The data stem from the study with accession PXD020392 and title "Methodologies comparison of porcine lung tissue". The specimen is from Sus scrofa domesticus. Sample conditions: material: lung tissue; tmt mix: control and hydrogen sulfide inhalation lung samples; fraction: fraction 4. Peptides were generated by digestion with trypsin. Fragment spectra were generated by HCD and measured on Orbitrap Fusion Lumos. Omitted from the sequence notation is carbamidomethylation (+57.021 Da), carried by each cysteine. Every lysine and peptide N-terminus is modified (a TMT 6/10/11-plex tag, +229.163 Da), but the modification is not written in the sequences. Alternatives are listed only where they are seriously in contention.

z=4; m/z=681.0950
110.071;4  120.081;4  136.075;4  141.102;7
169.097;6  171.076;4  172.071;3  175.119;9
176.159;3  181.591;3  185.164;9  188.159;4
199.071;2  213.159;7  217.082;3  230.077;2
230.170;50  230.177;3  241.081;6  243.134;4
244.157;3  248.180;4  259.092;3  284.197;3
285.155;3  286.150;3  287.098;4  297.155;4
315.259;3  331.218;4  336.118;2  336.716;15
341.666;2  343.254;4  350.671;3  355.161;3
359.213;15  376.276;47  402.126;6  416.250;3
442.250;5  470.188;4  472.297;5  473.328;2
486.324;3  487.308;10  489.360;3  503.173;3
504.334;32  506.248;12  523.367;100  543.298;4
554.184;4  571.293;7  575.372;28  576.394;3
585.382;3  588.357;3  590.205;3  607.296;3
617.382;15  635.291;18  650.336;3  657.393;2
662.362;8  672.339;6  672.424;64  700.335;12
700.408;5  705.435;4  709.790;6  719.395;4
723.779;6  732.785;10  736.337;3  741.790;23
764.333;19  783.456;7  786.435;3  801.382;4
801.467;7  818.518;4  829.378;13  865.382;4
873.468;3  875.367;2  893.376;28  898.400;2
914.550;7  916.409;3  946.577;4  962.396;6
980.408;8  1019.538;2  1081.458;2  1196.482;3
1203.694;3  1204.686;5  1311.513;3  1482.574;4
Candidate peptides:
1. EM(ox)EEESTDDNGILVLEPAQK (confident, 99%)
Mods: oxidation on M2; Elemental formula: C109[13C]8H191N25[15N]2O44S; Monoisotopic mass: 2720.3468 Da; Precursor error: +1.5 ppm; Intensity explained: 61%; Precursor neutral mass: 2720.351 Da; Residues whose order the peaks leave open: N10-G11, I12-V14
Peak labels: 141.102 -> internal PA-CO, 169.097 -> internal PA, 172.071 -> internal NG, 185.164 -> internal LV-CO, 199.071 -> internal ES-H2O, 213.159 -> internal LV, 217.082 -> internal ES, 230.077 -> internal DN, 230.170 -> intact tag, 241.081 -> internal EE-H2O, 243.134 -> internal LE, 244.157 -> y2-NH3++, 259.092 -> internal EE, 284.197 -> internal GIL, 285.155 -> internal NGI, 287.098 -> internal DNG, 297.155 -> internal PAQ, 331.218 -> a1, 336.716 -> y4++, 359.213 -> b1, 376.276 -> y1, 402.126 -> internal DDNG, 442.250 -> b2-CH4SO, 486.324 -> y2-H2O, 487.308 -> y2-NH3, 504.334 -> y2, 506.248 -> b2, 571.293 -> b3-CH4SO, 575.372 -> y3, 607.296 -> a3, 635.291 -> b3, 672.424 -> y4, 700.335 -> b4-CH4SO, 736.337 -> a4, 764.333 -> b4, 783.456 -> y5-H2O, 801.467 -> y5, 829.378 -> b5-CH4SO, 865.382 -> a5, 875.367 -> b5-H2O, 893.376 -> b5, 914.550 -> y6, 916.409 -> b6-CH4SO, 962.396 -> b6-H2O, 980.408 -> b6, 1081.458 -> b7, 1196.482 -> b8, 1311.513 -> b9, 1482.574 -> b11